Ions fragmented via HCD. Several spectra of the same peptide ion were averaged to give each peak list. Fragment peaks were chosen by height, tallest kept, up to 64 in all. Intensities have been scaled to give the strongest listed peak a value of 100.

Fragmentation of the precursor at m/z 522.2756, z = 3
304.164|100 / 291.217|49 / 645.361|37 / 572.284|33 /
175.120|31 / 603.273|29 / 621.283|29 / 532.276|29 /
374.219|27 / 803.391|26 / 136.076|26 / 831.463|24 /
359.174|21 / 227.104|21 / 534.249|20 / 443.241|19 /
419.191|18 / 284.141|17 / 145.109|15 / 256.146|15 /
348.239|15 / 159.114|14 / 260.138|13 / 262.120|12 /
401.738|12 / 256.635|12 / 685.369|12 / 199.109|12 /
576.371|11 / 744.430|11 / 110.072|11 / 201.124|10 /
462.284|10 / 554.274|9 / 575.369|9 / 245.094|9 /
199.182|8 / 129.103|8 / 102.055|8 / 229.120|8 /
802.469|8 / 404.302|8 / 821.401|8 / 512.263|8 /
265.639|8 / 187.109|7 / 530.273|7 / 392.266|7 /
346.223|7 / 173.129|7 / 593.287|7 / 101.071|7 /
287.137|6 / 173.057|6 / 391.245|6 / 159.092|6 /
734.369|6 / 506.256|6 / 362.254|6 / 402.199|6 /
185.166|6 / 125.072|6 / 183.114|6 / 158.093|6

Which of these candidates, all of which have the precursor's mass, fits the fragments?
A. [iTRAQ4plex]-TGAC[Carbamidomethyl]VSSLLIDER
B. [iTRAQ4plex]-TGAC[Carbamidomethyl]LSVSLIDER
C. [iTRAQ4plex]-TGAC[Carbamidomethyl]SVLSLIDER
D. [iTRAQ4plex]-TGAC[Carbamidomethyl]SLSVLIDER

Candidate D.

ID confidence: confident, 99%
Identified fragments: 102.06 immonium E | 145.11 cleaved tag | 158.09 y1-NH3 | 159.11 int. SV-CO | 173.13 int. SL-CO | 175.12 y1 | 183.11 int. SL-H2O | 187.11 int. SV | 201.12 int. SL | 229.12 int. ID | 287.14 y2-NH3 | 304.16 y2 | 346.22 a3 | 374.22 b3 | 419.19 y3 | 506.26 a4 | 532.28 y4 | 534.25 b4 | 593.29 a5 | 603.27 b5-H2O | 621.28 b5 | 645.36 y5 | 734.37 b6 | 744.43 y6 | 803.39 b7-H2O | 821.40 b7 | 831.46 y7